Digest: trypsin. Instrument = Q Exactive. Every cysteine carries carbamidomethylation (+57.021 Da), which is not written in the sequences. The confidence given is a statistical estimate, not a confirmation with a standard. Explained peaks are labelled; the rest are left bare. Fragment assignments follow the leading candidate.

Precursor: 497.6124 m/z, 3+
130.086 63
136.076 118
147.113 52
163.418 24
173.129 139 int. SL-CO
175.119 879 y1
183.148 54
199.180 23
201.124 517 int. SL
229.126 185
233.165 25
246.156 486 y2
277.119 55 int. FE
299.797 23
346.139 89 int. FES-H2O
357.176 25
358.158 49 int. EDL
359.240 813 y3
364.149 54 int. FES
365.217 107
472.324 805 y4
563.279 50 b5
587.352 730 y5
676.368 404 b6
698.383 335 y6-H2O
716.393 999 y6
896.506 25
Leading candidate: AKFESLVEDLIAR
Posterior probability: 0.99
Modifications: none
Theoretical neutral mass: 1489.8140 Da
Precursor mass error: +0.9 ppm
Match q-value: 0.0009
Observed mass: 1489.815 Da
Stretches of unproven order: A1-S5